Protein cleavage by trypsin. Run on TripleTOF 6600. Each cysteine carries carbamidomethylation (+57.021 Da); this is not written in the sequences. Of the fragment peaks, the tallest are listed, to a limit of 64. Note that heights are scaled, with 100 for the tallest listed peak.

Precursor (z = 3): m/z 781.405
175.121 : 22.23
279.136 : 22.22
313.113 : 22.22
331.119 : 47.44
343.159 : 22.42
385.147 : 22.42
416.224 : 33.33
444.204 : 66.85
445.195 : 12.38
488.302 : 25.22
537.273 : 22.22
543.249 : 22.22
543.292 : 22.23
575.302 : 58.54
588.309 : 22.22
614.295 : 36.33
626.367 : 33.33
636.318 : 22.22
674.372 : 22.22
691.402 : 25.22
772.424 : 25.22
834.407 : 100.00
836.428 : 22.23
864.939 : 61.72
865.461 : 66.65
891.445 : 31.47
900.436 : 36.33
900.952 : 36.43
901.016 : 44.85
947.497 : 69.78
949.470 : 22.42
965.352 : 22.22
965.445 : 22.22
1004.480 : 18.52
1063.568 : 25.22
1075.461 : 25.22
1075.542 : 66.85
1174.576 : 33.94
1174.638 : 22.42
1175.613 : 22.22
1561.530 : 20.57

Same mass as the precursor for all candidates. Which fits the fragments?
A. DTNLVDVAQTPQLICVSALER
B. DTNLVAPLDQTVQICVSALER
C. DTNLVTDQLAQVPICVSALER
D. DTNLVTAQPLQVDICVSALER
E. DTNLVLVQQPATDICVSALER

B

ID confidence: 0.99
Labelled peaks:
| m/z | ion |
|---|---|
| 834.407 | y7 |
| 947.497 | y8 |
| 444.204 | b4 |
| 1075.542 | y9 |
| 864.939 | y15++ |
| 575.302 | y5 |
| 331.119 | b3 |
| 900.952 | y16++ isotope |
| 614.295 | b6 |
| 900.436 | y16++ |
| 891.445 | y16-H2O++ |
| 488.302 | y4 |
| 1063.568 | y19++ |
| 1174.638 | y10 |
| 175.121 | y1 |
| 543.292 | b5 |
| 313.113 | b3-H2O |
| 674.372 | y6 |